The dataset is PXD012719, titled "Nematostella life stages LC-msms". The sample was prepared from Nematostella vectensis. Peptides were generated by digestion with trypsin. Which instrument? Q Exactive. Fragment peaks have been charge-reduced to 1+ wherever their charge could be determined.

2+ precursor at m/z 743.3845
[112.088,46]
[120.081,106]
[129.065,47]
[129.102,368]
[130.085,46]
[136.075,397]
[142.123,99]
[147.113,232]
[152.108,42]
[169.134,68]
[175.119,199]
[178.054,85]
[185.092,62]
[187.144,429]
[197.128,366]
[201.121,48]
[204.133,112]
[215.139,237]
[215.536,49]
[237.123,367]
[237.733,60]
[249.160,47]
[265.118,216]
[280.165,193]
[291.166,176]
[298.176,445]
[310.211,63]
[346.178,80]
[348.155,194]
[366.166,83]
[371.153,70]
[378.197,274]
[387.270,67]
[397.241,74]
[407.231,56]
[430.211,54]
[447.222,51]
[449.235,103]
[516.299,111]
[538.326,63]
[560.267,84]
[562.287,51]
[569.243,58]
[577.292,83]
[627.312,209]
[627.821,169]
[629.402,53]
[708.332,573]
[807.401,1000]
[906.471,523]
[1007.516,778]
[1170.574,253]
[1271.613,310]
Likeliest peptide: LTTYTVVMQASSGK (almost certain, 99%)
Mods: none; Precursor mass error: -0.0 ppm; Backbone bonds with an ion: 12 of 13; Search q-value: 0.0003; From protein: Acid ceramidase (NEMVEDRAFT_v1g246414, A7SNP3); Protein's organism: Nematostella vectensis; Residues whose order the peaks leave open: L1-T2
What each peak is:
y_1-H2O 129.10
y_1-NH3 130.09
imm(Y) 136.08
y_1 147.11
a_2 187.14
b_2-H2O 197.13
internal TV 201.12
y_2 204.13
b_2 215.14
internal TY-CO 237.12
internal TY 265.12
y_3 291.17
b_3-H2O 298.18
internal TTY-H2O 348.16
internal TTY 366.17
y_4 378.20
internal VMQA 430.21
y_5 449.24
y_6-NH3 560.27
b_5-H2O 562.29
y_6 577.29
y_12-H2O^2+ 627.31
y_7 708.33
y_8 807.40
y_9 906.47
y_10 1007.52
y_11 1170.57
y_12 1271.61